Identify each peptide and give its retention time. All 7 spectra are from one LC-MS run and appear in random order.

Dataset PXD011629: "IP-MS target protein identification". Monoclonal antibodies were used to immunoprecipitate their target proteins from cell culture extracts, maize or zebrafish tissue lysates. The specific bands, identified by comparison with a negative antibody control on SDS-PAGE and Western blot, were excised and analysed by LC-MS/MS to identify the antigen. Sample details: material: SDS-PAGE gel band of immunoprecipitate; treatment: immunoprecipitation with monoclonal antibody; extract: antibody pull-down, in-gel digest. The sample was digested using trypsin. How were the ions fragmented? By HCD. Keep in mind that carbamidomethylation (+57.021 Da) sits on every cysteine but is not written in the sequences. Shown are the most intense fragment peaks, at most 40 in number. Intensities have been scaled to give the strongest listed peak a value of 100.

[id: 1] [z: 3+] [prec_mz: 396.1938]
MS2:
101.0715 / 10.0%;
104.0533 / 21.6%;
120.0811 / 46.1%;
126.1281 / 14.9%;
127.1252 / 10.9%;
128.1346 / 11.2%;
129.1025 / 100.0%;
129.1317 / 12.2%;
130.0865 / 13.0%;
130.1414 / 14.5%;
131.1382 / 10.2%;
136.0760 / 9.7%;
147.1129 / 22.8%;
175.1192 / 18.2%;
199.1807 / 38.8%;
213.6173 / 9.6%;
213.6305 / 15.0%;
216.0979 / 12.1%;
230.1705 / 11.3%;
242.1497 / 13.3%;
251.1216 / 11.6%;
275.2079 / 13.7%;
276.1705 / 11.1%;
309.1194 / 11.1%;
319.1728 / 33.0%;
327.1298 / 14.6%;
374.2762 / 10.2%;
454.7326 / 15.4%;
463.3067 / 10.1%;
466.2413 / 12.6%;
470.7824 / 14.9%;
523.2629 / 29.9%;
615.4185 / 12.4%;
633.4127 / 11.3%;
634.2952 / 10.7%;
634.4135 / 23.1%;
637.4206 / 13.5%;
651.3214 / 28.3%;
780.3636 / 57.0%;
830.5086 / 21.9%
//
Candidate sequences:
* MFKEQGFGSR [0.99]
Labelled peaks:
* 101.0715 = imm(Q)
* 104.0533 = imm(M)
* 120.0811 = imm(F)
* 175.1192 = y1
* 251.1216 = a2
* 319.1728 = y3
* 454.7326 = y8++
* 466.2413 = y4
* 523.2629 = y5
* 634.2952 = y6-NH3
* 651.3214 = y6
* 780.3636 = y7
Eluted at 28.2 min

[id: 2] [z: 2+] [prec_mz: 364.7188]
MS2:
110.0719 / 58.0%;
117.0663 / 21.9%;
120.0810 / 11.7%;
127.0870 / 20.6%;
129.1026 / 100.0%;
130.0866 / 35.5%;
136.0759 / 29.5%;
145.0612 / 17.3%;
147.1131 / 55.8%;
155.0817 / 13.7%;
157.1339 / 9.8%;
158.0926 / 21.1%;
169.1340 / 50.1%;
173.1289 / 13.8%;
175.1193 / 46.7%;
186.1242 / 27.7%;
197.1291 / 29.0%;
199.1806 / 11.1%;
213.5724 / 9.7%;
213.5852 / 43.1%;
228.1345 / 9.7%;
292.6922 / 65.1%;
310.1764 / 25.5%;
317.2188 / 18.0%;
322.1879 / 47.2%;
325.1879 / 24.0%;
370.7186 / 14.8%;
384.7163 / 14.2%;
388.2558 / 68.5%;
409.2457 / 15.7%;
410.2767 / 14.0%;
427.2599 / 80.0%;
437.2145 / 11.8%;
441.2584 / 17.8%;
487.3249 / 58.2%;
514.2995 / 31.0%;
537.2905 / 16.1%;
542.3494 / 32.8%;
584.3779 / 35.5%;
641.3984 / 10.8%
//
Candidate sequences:
* SGPVAGIK [0.99]
Labelled peaks:
* 117.0663 = a2
* 129.1026 = y1-H2O
* 130.0866 = y1-NH3
* 145.0612 = b2
* 147.1131 = y1
* 228.1345 = internal-VAG
* 292.6922 = y6++
* 317.2188 = y3
* 325.1879 = internal-GPVA
* 388.2558 = y4
* 487.3249 = y5
* 584.3779 = y6
* 641.3984 = y7
Eluted at 24.9 min

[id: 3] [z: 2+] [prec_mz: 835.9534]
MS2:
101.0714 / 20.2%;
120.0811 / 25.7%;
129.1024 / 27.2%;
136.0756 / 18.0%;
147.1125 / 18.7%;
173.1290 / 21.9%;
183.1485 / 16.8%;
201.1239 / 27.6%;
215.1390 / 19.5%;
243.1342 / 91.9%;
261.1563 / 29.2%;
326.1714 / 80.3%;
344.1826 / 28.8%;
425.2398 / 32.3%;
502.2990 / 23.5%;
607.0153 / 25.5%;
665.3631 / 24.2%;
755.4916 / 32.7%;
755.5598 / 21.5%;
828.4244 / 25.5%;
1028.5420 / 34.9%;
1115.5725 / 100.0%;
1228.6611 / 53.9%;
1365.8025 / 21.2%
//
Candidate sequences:
* LETVISSIYYQLNK [0.99]
Labelled peaks:
* 101.0714 = imm(Q)
* 129.1024 = y1-H2O
* 136.0756 = imm(Y)
* 147.1125 = y1
* 173.1290 = internal-TV-CO
* 201.1239 = internal-TV
* 215.1390 = a2
* 243.1342 = b2
* 261.1563 = y2
* 326.1714 = b3-H2O
* 344.1826 = b3
* 425.2398 = b4-H2O
* 502.2990 = y4
* 665.3631 = y5
* 828.4244 = y6
* 1028.5420 = y8
* 1115.5725 = y9
* 1228.6611 = y10
Eluted at 60.4 min

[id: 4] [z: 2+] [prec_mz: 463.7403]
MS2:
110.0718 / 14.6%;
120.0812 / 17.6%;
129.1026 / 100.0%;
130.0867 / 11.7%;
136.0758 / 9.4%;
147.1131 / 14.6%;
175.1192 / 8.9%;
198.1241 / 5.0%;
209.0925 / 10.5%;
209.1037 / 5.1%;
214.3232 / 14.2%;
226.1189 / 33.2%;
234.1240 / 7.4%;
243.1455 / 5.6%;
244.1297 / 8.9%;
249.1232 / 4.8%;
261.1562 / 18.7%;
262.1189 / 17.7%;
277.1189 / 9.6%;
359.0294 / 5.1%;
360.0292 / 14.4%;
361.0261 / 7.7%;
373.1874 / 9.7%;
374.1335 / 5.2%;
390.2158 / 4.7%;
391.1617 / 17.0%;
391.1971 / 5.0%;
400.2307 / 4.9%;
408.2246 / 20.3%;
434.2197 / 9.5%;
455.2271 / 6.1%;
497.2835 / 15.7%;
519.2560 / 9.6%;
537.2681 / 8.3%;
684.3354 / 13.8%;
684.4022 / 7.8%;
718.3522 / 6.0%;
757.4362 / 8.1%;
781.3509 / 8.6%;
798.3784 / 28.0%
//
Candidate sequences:
* KNFEFNK [0.99]
Labelled peaks:
* 120.0812 = imm(F)
* 129.1026 = y1-H2O
* 130.0867 = y1-NH3
* 147.1131 = y1
* 226.1189 = b2-NH3
* 234.1240 = internal-NF-CO
* 243.1455 = b2
* 244.1297 = y2-NH3
* 249.1232 = internal-FE-CO
* 261.1562 = y2
* 262.1189 = internal-NF
* 277.1189 = internal-FE
* 373.1874 = b3-NH3
* 390.2158 = b3
* 391.1617 = internal-NFE
* 391.1971 = y3-NH3
* 408.2246 = y3
* 455.2271 = p-NH3++
* 519.2560 = b4
* 537.2681 = y4
* 684.3354 = y5
* 781.3509 = y6-NH3
* 798.3784 = y6
Eluted at 25.5 min

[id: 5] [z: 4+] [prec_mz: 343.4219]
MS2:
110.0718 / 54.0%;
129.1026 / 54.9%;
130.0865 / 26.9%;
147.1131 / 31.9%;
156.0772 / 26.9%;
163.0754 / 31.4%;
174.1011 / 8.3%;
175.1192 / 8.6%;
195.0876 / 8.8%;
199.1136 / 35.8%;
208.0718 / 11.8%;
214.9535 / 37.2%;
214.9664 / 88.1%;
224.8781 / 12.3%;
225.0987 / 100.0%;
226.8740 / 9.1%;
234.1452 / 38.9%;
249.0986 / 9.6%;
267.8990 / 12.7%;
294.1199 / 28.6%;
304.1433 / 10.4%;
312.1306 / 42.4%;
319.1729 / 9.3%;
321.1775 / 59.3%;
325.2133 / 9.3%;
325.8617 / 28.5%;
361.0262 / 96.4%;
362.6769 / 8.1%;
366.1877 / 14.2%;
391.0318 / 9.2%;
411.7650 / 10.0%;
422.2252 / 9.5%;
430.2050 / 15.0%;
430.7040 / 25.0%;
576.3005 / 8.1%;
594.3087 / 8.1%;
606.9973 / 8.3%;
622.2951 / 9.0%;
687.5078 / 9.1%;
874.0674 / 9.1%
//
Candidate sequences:
* SHSLSQHTATSSK [0.99]
Labelled peaks:
* 110.0718 = imm(H)
* 129.1026 = y1-H2O
* 130.0865 = y1-NH3
* 147.1131 = y1
* 225.0987 = b2
* 234.1452 = y2
* 294.1199 = b3-H2O
* 312.1306 = b3
* 321.1775 = y3
* 366.1877 = y7++
* 422.2252 = y4
* 430.7040 = b8-H2O++
* 576.3005 = y6-H2O
* 594.3087 = y6
* 622.2951 = b6-H2O
Eluted at 18.5 min

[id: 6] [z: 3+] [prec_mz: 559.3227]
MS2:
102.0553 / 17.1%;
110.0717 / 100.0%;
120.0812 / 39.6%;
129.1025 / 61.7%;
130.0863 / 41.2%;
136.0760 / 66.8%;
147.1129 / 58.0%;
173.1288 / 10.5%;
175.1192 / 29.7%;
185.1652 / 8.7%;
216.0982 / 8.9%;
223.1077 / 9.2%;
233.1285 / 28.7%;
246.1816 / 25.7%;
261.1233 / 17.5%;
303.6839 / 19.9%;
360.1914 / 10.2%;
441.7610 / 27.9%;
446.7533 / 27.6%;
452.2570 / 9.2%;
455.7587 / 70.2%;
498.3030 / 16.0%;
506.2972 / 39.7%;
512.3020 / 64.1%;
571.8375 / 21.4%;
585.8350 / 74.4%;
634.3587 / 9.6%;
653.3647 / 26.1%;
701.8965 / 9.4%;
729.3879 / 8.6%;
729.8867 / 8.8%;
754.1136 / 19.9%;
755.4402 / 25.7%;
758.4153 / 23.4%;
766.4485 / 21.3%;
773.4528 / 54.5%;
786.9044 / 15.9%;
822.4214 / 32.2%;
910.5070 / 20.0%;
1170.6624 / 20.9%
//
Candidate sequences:
* RTILTTSHLFPYVK [0.99]
Labelled peaks:
* 110.0717 = imm(H)
* 120.0812 = imm(F)
* 129.1025 = y1-H2O
* 130.0863 = y1-NH3
* 136.0760 = imm(Y)
* 147.1129 = y1
* 233.1285 = internal-PY-CO
* 246.1816 = y2
* 261.1233 = internal-PY
* 360.1914 = internal-PYV
* 446.7533 = b8-H2O++
* 452.2570 = y7++
* 455.7587 = b8++
* 506.2972 = y4
* 512.3020 = b9++
* 585.8350 = b10++
* 634.3587 = b11++
* 653.3647 = y5
* 755.4402 = b7-H2O
* 766.4485 = y6
* 773.4528 = b7
* 910.5070 = b8
* 1170.6624 = b10
Eluted at 46.6 min

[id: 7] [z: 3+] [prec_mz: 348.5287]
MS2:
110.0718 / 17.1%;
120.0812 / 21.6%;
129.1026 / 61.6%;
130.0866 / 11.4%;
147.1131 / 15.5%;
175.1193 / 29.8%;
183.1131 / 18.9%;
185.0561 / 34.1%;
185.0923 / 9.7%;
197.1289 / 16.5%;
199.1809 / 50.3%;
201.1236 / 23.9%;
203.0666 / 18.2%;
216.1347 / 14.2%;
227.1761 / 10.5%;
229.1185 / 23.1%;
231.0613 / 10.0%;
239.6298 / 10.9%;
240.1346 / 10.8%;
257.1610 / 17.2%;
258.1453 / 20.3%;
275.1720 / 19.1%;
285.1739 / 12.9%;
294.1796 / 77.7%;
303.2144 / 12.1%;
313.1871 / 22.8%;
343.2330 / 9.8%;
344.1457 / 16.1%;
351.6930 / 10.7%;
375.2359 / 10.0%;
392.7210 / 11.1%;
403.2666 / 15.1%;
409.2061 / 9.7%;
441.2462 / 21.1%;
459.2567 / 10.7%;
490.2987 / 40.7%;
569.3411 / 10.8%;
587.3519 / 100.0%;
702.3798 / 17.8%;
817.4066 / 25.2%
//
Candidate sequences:
* LLDDPSKQK [0.99]
Labelled peaks:
* 129.1026 = y1-H2O
* 130.0866 = y1-NH3
* 147.1131 = y1
* 185.0923 = internal-PS
* 199.1809 = a2
* 201.1236 = internal-LD-CO
* 203.0666 = internal-DD-CO
* 216.1347 = internal-SK
* 227.1761 = b2
* 229.1185 = internal-LD
* 231.0613 = internal-DD
* 257.1610 = y2-H2O
* 258.1453 = y2-NH3
* 275.1720 = y2
* 285.1739 = y5-H2O++
* 294.1796 = y5++
* 313.1871 = internal-PSK
* 344.1457 = internal-LDD
* 351.6930 = y6++
* 403.2666 = y3
* 409.2061 = y7++
* 441.2462 = internal-PSKQ
* 490.2987 = y4
* 569.3411 = y5-H2O
* 587.3519 = y5
* 702.3798 = y6
* 817.4066 = y7
Eluted at 22.2 min